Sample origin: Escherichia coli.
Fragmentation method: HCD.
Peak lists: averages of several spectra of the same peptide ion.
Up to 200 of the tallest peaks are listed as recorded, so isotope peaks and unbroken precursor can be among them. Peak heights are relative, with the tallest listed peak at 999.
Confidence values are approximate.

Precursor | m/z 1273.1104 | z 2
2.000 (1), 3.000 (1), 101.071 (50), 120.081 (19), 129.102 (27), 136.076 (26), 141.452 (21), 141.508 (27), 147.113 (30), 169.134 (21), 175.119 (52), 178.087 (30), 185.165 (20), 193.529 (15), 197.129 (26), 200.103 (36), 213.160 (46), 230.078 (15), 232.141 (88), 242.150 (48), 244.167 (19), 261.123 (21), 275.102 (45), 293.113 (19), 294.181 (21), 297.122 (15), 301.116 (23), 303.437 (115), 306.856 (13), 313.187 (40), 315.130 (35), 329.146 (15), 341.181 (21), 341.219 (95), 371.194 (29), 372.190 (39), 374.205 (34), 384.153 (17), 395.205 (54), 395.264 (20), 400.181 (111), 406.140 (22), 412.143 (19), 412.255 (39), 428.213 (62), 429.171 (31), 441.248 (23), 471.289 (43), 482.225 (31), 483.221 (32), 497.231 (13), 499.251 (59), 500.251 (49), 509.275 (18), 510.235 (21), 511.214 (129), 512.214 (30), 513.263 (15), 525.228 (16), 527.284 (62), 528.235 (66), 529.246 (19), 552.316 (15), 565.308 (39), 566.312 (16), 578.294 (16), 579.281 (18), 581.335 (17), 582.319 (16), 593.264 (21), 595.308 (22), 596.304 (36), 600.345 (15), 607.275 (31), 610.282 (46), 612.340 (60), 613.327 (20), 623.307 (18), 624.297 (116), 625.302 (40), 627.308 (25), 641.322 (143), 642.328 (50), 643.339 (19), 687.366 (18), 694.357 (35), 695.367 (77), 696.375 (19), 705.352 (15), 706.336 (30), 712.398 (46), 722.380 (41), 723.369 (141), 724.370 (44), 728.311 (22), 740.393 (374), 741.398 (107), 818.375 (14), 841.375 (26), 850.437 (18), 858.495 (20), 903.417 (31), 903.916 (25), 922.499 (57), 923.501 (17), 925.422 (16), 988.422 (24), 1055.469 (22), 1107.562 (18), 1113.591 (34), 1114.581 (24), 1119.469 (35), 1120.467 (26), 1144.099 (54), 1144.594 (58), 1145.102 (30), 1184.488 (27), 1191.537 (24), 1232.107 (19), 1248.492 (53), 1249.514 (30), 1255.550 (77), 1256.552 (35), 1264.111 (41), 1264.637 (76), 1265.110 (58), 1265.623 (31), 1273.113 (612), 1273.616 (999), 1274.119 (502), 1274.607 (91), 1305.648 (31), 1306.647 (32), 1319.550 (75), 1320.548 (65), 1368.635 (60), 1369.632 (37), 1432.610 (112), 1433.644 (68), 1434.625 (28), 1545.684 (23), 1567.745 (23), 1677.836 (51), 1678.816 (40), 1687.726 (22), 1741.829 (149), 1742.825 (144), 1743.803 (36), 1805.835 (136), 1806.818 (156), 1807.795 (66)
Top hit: VLQADNVPYILAEMM[Oxidation]M[Oxidation]EGLYGR 90%; alternatively VLQADNVPYILAEM[Oxidation]MM[Oxidation]EGLYGR 10%
Mods: oxidation on M15 and oxidation on M16; Calculated monoisotopic mass: 2544.2063 Da; Explained intensity: 71%; Bonds covered: 18 of 21; Source protein: Glutaminase 1 (glsA1, P77454); Protein positions: 225-246
Matched peaks (best match):
  175.12 y1
  232.14 y2
  395.21 y3
  565.31 y5
  694.36 y6
  841.38 y7
  988.42 y8
  1119.47 y9
  1248.49 y10
  1319.55 y11
  1432.61 y12
  1545.68 y13
  1805.84 y15
  903.42 y15^2+
  213.16 b2
  341.22 b3
  412.26 b4
  527.28 b5
  641.32 b6
  740.39 b7
  1113.59 b10
  1055.47 y9-CH4SO
  1255.55 y11-CH4SO
  1368.64 y12-CH4SO
  1741.83 y15-CH4SO
  509.28 b5-H2O
  623.31 b6-H2O
  624.30 b6-NH3
  722.38 b7-H2O
  723.37 b7-NH3
  185.17 a2
  613.33 a6
  712.40 a7
  1264.11 prec-H2O^2+
  1273.11 prec^2+
  169.13 int. VP-CO
  197.13 int. VP
  200.10 int. QA
  230.08 int. DN
  242.15 int. LQ
  261.12 int. PY
  301.12 int. ADN
  313.19 int. LQA
  315.13 int. QAD
  329.15 int. DNV
  374.21 int. PYI
  400.18 int. ADNV
  428.21 int. LQAD
  429.17 int. QADN
  687.37 int. PYILAE
  101.07 immonium Q
  136.08 immonium Y
  566.31 y5 iso1
  625.30 b6-NH3 iso1
  642.33 b6 iso1
  643.34 b6 iso2
  724.37 b7-NH3 iso1
  741.40 b7 iso1
  903.92 y15^2+ iso1
  1114.58 b10 iso1
  1120.47 y9 iso1
  1249.51 y10 iso1
  1256.55 y11-CH4SO iso1
  1273.62 prec^2+ iso1
  1274.12 prec^2+ iso2
  1274.61 prec^2+ iso3
  1320.55 y11 iso1
  1369.63 y12-CH4SO iso1
  1742.83 y15-CH4SO iso1
  1743.80 y15-CH4SO iso2
  1806.82 y15 iso1
  1807.80 y15 iso2